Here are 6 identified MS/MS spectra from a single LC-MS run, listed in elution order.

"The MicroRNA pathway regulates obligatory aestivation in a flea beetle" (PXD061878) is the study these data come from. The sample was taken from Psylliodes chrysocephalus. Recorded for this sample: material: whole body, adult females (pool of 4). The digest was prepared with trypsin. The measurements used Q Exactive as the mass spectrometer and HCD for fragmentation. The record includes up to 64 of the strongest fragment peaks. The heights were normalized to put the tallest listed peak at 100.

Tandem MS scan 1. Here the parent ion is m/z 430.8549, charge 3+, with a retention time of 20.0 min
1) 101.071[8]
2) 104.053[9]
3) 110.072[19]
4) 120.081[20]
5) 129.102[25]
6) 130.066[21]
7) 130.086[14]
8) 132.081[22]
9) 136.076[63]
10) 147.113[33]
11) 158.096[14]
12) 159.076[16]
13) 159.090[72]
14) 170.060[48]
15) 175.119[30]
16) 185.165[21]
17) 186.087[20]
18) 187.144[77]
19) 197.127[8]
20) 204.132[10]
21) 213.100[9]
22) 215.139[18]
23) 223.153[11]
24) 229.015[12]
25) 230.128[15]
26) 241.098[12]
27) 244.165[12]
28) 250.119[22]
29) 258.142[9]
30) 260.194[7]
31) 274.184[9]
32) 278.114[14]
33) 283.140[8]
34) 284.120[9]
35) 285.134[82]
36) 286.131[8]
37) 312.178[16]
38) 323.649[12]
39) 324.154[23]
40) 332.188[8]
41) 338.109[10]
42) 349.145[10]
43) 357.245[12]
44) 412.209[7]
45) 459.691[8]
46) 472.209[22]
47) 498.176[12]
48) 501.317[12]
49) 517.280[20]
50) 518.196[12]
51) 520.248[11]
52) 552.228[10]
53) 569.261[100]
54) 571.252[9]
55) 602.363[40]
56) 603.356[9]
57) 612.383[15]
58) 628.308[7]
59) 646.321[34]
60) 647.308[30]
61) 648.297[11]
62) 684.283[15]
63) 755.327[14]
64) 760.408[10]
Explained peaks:
| m/z | ion |
|---|---|
| 569.261 | y4 |
| 285.134 | y4^2 |
| 159.090 | Imm-W |
| 136.076 | Imm-Y |
| 175.119 | y1 |
| 472.209 | y3 |
| 110.072 | Imm-H |
| 312.178 | y2 |
| 230.128 | a2 |
| 684.283 | y5 |
| 755.327 | y6 |
Peptide call: WANYADPC[Carbamidomethyl]HR via the M+1 peak (99%)
Matched intensity: 34% | Bond coverage: 6 of 9 | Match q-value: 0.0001

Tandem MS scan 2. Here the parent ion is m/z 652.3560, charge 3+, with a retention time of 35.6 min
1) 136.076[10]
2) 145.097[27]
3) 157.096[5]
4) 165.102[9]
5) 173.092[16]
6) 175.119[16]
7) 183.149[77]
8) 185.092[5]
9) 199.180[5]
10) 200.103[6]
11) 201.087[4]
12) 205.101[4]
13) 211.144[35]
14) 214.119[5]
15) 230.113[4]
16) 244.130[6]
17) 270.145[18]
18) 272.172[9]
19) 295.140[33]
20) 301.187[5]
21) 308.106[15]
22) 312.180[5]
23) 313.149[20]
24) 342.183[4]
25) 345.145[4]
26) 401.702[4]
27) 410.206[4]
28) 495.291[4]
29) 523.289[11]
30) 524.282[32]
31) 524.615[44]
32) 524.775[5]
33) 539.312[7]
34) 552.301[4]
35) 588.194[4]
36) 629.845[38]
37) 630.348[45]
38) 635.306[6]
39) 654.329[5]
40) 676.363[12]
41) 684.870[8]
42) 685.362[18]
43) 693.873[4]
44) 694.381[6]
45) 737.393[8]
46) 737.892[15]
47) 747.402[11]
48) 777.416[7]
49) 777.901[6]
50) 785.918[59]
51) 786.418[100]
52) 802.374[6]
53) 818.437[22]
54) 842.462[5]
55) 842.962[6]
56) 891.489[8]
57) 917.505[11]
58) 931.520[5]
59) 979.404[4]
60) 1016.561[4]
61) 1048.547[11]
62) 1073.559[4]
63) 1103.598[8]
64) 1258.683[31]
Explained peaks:
| m/z | ion |
|---|---|
| 786.418 | y14^2+i |
| 785.918 | y14^2 |
| 630.348 | y11^2+i |
| 629.845 | y11^2 |
| 295.140 | internal-PSQ-18 |
| 1258.683 | y11 |
| 145.097 | a2 |
| 818.437 | y7 |
| 313.149 | internal-PSQ |
| 270.145 | b3 |
| 685.362 | y12-17^2 |
| 175.119 | y1 |
| 173.092 | b2 |
| 737.892 | y13^2+i |
| 676.363 | y5 |
| 747.402 | y6 |
| 917.505 | y8 |
| 523.289 | internal-PLPSQ |
| 1048.547 | y9 |
| 737.393 | y13^2 |
| 842.962 | y15^2+i |
| 654.329 | internal-PSQPIM |
| 842.462 | y15^2 |
| 524.775 | y9^2 |
| 312.180 | y2 |
| 693.873 | y12^2 |
| 410.206 | internal-PSQP |
| 342.183 | internal-PIM |
Peptide call: TAPLPSQPIMVAAHNLHR via the M+2 peak (99%)
Matched intensity: 59% | Bond coverage: 13 of 17 | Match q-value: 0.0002

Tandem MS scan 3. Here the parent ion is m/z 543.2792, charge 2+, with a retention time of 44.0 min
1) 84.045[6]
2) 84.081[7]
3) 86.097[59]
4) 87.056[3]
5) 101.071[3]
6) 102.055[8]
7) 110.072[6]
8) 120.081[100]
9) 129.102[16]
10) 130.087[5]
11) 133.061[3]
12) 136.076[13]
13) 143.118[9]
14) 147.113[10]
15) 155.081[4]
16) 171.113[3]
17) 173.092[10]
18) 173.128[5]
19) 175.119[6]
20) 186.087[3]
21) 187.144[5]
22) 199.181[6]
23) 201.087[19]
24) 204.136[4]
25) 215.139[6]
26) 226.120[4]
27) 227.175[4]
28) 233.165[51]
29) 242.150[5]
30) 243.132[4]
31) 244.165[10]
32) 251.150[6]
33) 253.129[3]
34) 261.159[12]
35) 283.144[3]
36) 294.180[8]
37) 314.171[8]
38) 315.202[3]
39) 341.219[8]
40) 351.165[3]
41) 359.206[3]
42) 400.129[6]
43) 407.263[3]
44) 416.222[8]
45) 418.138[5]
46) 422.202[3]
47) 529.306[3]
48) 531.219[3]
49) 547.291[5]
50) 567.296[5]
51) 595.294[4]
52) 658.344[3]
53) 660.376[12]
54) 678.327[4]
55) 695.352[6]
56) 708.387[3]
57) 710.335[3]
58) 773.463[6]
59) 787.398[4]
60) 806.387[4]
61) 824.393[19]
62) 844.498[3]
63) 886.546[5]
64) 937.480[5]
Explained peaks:
| m/z | ion |
|---|---|
| 120.081 | Imm-F |
| 86.097 | Imm-L/I |
| 233.165 | a2 |
| 824.393 | y6 |
| 129.102 | y1-18 |
| 261.159 | b2 |
| 147.113 | y1 |
| 102.055 | Imm-E |
| 294.180 | y2 |
| 84.081 | Imm-K-17 |
| 84.045 | Imm-E-18 |
| 215.139 | internal-LE-28 |
| 695.352 | y5 |
| 400.129 | internal-EQC[Carbamidomethyl]-18 |
| 937.480 | y7 |
| 130.087 | y1-17 |
| 418.138 | internal-EQC[Carbamidomethyl] |
| 567.296 | y4 |
| 678.327 | y5-17 |
| 806.387 | y6-18 |
| 243.132 | internal-LE |
| 531.219 | internal-LEQC[Carbamidomethyl] |
| 101.071 | Imm-Q |
| 407.263 | y3 |
Peptide call: FLEQC[Carbamidomethyl]IFK via the M+1 peak (99%)
Matched intensity: 62% | Bond coverage: 7 of 7 | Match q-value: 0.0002

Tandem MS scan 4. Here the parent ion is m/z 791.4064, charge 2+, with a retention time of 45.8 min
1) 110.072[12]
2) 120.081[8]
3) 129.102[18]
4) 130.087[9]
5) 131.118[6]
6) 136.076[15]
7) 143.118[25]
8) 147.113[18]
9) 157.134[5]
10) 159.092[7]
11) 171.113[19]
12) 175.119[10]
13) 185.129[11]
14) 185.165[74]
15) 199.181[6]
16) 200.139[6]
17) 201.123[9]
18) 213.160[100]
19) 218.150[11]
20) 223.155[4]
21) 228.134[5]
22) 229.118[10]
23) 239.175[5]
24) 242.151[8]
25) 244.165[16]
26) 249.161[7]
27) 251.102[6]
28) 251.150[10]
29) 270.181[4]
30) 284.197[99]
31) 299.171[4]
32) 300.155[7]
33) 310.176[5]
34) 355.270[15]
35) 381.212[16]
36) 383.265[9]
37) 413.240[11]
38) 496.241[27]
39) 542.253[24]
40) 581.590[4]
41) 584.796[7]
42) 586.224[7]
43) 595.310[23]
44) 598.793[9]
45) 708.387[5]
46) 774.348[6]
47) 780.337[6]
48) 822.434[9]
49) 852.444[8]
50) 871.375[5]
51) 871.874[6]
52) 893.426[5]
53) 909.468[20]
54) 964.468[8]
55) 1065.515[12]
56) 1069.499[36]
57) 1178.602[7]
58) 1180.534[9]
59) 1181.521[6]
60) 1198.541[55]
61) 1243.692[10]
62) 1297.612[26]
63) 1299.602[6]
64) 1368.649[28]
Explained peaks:
| m/z | ion |
|---|---|
| 213.160 | b2 |
| 284.197 | b3 |
| 185.165 | a2 |
| 1198.541 | y10 |
| 1069.499 | y9 |
| 1368.649 | y12 |
| 496.241 | y4 |
| 1297.612 | y11 |
| 143.118 | internal-AV-28 |
| 595.310 | y5 |
| 909.468 | y8 |
| 171.113 | internal-AV |
| 147.113 | y1 |
| 129.102 | y1-18 |
| 381.212 | y3 |
| 355.270 | a4 |
| 136.076 | Imm-Y |
| 413.240 | internal-LAVE |
| 185.129 | internal-LA |
| 218.150 | y2 |
| 229.118 | internal-VE |
| 822.434 | y7 |
| 1180.534 | y10-18 |
| 130.087 | y1-17 |
| 201.123 | y2-17 |
| 383.265 | b4 |
| 300.155 | internal-AVE |
| 200.139 | y2-18 |
| 1181.521 | y10-17 |
| 228.134 | internal-NI |
| 708.387 | y6 |
| 157.134 | internal-LA-28 |
Peptide call: VLAVEC[Carbamidomethyl]SNIVDYAK via the M+1 peak (99%)
Matched intensity: 75% | Bond coverage: 12 of 13 | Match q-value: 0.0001

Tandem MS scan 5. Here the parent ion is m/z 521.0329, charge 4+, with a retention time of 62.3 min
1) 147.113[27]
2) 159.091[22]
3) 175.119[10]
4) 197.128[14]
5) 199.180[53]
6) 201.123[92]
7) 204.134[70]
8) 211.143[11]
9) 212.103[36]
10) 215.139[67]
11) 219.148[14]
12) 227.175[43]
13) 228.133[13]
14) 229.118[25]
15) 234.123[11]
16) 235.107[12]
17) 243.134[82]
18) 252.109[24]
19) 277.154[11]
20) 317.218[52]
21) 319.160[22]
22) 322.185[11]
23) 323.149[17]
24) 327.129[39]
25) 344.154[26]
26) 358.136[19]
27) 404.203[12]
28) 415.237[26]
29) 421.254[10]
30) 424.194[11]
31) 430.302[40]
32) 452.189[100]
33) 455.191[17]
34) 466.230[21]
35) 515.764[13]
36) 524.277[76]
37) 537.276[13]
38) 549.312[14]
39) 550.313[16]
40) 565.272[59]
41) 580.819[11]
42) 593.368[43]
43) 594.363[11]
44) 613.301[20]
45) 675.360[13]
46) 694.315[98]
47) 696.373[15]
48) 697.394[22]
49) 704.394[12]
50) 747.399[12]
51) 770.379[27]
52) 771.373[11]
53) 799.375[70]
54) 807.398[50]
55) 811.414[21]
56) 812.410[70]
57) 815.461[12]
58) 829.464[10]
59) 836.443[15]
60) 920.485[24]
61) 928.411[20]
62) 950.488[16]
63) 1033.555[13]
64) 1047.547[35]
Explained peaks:
| m/z | ion |
|---|---|
| 452.189 | b4 |
| 694.315 | b6 |
| 243.134 | internal-EI |
| 524.277 | y9^2 |
| 204.134 | y2 |
| 215.139 | internal-EI-28 |
| 565.272 | b5 |
| 199.180 | internal-II-28 |
| 317.218 | y3 |
| 807.398 | b7 |
| 227.175 | internal-II |
| 593.368 | y5 |
| 430.302 | y4 |
| 327.129 | internal-PND |
| 212.103 | internal-PN |
| 1047.547 | y9 |
| 147.113 | y1 |
| 252.109 | b2 |
| 920.485 | b8 |
| 358.136 | internal-NDQ |
| 455.191 | internal-PNDQ |
| 323.149 | b3 |
| 950.488 | y8 |
| 836.443 | y7 |
| 537.276 | a5 |
| 515.764 | y9-17^2 |
| 704.394 | y6-17 |
| 404.203 | b7^2 |
| 277.154 | internal-YL |
| 580.819 | y10^2 |
| 424.194 | a4 |
| 211.143 | internal-LP |
Peptide call: HNAEIEIILPNDQYLLGK via the M+1 peak (99%)
Matched intensity: 63% | Bond coverage: 15 of 17 | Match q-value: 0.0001

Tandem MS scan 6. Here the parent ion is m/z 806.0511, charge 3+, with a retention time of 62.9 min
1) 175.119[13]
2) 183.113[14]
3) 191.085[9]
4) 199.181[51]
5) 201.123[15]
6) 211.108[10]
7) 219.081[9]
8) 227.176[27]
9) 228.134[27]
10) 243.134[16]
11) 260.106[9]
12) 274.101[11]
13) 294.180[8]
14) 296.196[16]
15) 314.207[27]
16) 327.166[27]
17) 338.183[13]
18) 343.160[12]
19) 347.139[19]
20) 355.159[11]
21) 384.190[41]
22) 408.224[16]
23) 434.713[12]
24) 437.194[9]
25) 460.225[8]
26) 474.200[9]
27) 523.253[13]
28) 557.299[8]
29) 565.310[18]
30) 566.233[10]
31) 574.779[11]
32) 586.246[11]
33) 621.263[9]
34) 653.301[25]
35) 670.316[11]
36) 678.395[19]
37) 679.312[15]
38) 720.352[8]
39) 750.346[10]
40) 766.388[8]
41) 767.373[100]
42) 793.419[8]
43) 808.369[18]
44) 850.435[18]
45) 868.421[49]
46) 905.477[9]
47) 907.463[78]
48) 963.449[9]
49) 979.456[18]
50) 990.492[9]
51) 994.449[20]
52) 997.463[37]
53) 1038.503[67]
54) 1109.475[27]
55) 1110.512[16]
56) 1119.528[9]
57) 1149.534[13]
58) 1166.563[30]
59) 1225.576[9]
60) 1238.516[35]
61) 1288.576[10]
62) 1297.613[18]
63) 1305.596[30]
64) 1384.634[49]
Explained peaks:
| m/z | ion |
|---|---|
| 767.373 | y6 |
| 868.421 | y7 |
| 384.190 | y6^2 |
| 997.463 | y8 |
| 1305.596 | b11 |
| 228.134 | b2 |
| 653.301 | b11^2 |
| 979.456 | y8-18 |
| 408.224 | y3 |
| 523.253 | y4 |
| 343.160 | b3 |
| 434.713 | y7^2 |
| 586.246 | b5 |
| 670.316 | y5 |
| 211.108 | b2-17 |
| 750.346 | y6-17 |
| 1288.576 | b11-17 |
| 474.200 | internal-PFN[Deamidated]N |
| 1225.576 | y10 |
| 990.492 | b8 |
| 1119.528 | b9 |
| 621.263 | internal-PFN[Deamidated]NF |
| 294.180 | y2 |
Peptide call: LNDNEYKLEADIETPFN[Deamidated]NFK via the M+1 peak (90%)
Matched intensity: 37% | Bond coverage: 14 of 19